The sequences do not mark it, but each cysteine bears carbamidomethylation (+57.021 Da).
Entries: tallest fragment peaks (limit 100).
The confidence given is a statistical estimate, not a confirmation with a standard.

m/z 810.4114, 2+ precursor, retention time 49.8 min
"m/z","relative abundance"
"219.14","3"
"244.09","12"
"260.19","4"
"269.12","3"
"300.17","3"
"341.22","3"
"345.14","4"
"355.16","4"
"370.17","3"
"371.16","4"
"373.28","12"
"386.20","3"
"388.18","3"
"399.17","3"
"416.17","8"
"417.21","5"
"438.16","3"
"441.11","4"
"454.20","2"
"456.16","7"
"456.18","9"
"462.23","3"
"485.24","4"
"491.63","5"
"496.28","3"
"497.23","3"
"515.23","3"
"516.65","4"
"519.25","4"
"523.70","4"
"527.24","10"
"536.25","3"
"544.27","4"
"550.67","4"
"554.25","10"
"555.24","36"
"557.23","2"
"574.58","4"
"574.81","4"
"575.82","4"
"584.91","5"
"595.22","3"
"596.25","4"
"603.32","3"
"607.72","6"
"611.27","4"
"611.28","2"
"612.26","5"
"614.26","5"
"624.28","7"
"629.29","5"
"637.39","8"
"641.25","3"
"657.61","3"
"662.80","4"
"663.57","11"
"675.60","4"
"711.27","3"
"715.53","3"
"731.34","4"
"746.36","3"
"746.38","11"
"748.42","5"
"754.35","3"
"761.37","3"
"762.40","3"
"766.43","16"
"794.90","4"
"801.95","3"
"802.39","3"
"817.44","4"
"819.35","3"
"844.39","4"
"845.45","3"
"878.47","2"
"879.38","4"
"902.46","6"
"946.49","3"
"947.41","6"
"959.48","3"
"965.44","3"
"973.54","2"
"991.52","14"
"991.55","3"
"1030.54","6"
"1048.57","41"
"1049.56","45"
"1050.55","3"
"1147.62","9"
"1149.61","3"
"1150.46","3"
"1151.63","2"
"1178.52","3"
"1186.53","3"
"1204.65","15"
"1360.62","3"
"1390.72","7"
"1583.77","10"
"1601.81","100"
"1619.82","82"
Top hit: QTGEGVGPQEYTLIK [secure]
Modified residues: none | Chemical formula: C71H114N18O25 | Backbone bonds with an ion: 10 of 14 | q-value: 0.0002 | Protein match: Leucine--tRNA ligase, cytoplasmic (LARS1, A0A3S5ZPT9) | Protein positions: 254-268 | Precursor neutral mass: 1618.808 Da | Order not shown by the fragments: G3-E4, P8-Q9, Y11-T12, I14-K15
Fragment ions: int GEG 244.09, y(2) 260.19, b(3)-H2O 269.12, int PQE 355.16, y(3) 373.28, a(4) 388.18, b(4) 416.17, b(5)-NH3 456.18, y(8)++ 496.28, b(6)-H2O 554.25, b(6)-NH3 555.24, b(7)-H2O 611.28, b(7)-NH3 612.26, b(7) 629.29, y(5) 637.39, y(14)++ 746.38, y(6)-H2O 748.42, y(6) 766.43, b(10)-H2O 965.44, y(8)-H2O 973.54, y(8) 991.55, y(9)-H2O 1030.54, y(9) 1048.57, y(9) isotope 1049.56, y(10) 1147.62, y(11) 1204.65, b(13) 1360.62, y(13) 1390.72, precursor 1619.82

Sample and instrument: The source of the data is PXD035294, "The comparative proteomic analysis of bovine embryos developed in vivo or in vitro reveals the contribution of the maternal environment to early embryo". Organism(s): Bos taurus. The sample: material: pool of 4 embryos; time: 8-12 cell stage. Digested with trypsin. Acquisition instrument: timsTOF.